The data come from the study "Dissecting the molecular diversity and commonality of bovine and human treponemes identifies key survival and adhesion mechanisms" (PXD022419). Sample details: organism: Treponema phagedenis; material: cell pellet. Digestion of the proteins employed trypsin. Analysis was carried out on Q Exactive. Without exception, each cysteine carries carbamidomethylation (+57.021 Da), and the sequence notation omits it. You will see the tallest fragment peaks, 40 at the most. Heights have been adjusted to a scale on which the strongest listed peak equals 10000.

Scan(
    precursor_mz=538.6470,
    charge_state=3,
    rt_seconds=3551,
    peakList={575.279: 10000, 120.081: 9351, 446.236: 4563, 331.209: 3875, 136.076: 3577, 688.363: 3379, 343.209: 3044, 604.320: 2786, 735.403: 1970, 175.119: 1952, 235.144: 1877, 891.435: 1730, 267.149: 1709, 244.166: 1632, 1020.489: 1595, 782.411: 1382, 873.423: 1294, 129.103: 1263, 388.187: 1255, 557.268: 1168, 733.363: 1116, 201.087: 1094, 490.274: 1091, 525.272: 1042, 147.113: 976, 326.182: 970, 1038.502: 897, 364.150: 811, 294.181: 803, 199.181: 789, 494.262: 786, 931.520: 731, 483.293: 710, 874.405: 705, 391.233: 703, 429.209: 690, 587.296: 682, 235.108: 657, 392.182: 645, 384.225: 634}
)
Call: IAQAVISPVIQAEFK
Confidence in the match: 99%
Formula: C75H124N18O21
Monoisotopic mass: 1612.9188 Da
Intensity explained: 23%
Protein match: Deoxyuridine 5'-triphosphate nucleotidohydrolase (dut, A0A0B7H1L3)
Residues: 112-126
Order taken from the database: I1-A4, I6-S7, P8-V9, I10-Q11, A12-E13
Explained peaks:
120.081  imm F
129.103  y1-18
147.113  y1
294.181  y2
384.225  b4
483.293  b5
494.262  y4
735.403  y6
931.520  y8
Likely interfering peptide: VYAEIFGTENFPAR, 3+, precursor 538.60. Ions: y1 175.119, y3 343.209, y4 490.274, y5 604.320, y6 733.363, y8 891.435, y9 1038.502